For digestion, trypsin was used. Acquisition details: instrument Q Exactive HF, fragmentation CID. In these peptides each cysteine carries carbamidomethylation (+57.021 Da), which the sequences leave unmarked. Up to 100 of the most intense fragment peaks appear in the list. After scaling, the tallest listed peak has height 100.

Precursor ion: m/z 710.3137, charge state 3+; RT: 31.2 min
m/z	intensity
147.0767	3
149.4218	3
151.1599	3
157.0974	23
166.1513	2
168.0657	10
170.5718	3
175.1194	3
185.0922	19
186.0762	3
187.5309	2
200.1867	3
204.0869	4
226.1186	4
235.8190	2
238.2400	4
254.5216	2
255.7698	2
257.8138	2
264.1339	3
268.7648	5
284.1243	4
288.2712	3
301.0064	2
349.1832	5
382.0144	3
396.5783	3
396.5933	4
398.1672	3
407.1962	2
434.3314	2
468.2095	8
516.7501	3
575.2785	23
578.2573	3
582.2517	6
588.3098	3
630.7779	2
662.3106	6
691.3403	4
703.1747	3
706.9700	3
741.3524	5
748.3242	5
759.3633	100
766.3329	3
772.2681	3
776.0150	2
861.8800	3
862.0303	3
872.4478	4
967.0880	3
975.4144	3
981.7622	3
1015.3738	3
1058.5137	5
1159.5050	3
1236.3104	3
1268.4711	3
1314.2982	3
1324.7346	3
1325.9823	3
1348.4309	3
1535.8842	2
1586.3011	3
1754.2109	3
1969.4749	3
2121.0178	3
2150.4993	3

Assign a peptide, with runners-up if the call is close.
SPPGENPS(+79.97)PQGELPSPESSR, very strong, 99%

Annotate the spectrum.
175.12 y1, 349.18 y3, 575.28 y5, 662.31 y6, 759.36 y7, 872.45 y8, 1058.51 y10, 185.09 b2, 468.21 b5, 582.25 b6, 741.35 y7-H2O, 264.13 b3-H2O, 748.32 b8-H3PO4, 1159.51 b12-H3PO4, 157.10 a2, 226.12 PQ internal, 284.12 PGE internal, 398.17 PGEN internal

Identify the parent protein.
Zinc finger protein 496 (ZNF496, Q96IT1), residues 23 to 42.

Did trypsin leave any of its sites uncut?
Count: 0.

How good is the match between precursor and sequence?
By calculation the m/z is 710.3109, which means an error of +3.9 ppm.